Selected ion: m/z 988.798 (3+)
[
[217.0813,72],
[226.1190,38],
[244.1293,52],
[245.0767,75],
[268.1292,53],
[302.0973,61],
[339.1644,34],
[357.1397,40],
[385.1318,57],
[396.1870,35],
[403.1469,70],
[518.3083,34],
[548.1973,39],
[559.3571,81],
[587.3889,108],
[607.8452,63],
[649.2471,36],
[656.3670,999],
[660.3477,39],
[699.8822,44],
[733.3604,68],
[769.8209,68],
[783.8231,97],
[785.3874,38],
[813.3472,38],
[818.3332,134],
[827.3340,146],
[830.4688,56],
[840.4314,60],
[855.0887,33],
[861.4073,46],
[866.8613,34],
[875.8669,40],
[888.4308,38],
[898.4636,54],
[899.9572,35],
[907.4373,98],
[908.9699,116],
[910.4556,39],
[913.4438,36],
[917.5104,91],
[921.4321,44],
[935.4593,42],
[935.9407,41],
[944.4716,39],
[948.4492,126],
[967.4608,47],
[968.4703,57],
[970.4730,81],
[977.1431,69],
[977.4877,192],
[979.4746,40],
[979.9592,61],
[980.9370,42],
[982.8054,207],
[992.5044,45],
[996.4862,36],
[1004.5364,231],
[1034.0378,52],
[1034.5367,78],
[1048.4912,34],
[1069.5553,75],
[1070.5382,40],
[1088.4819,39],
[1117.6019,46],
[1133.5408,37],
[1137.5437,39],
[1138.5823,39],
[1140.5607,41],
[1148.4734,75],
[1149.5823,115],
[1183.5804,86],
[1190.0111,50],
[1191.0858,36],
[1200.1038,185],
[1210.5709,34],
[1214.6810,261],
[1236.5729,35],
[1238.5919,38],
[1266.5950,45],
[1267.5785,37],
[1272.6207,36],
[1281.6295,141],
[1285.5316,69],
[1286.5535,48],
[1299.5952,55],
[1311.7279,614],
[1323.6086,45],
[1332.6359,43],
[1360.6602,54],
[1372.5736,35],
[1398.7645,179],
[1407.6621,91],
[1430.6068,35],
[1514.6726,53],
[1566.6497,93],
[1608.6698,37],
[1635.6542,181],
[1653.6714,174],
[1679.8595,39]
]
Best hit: DEGTYTC(cam)ALHHSGHSPPISSQN(deam)VTVLR (favoured, 65%) or DEGTYTC(cam)ALHHSGHSPPISSQ(deam)NVTVLR (outside chance, 30%)
Localization is not certain.
Protein's organism: Homo sapiens
Fragment ions (best match): y5 (587.3889), y7 (830.4688), y8 (917.5104), y9 (1004.5364), y10 (1117.6019), y11 (1214.6810), y11²⁺ (607.8452), y12 (1311.7279), y12²⁺ (656.3670), y13 (1398.7645), y13²⁺ (699.8822), y16 (1679.8595), y16²⁺ (840.4314), y17²⁺ (908.9699), y18²⁺ (977.4877), y19²⁺ (1034.0378), y20²⁺ (1069.5553), y21²⁺ (1149.5823), y22²⁺ (1200.1038), y23²⁺ (1281.6295), y25²⁺ (1360.6602), b2 (245.0767), b3 (302.0973), b4 (403.1469), b10 (1148.4734), b11 (1285.5316), b12 (1372.5736), b14 (1566.6497), b14²⁺ (783.8231), b15 (1653.6714), b15²⁺ (827.3340), b16²⁺ (875.8669), b18²⁺ (980.9370), y17-H2O²⁺ (899.9572), y21-H2O²⁺ (1140.5607), y22-H2O²⁺ (1191.0858), y23-H2O²⁺ (1272.6207), b4-H2O (385.1318), b5-H2O (548.1973), b6-H2O (649.2471), b15-H2O (1635.6542), b15-H2O²⁺ (818.3332), b16-H2O²⁺ (866.8613), a2 (217.0813), p-H2O³⁺ (982.8054), y19²⁺ M+1 (1034.5367)

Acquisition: The biological source of the sample is Homo sapiens. Sample conditions: material: lung tissue; clinical group: lung adenocarcinoma tumor; method: nanoLC-MS/MS, Q Exactive Plus, data-dependent, label-free. Digestion was done with trypsin. Spectra were acquired by HCD fragmentation.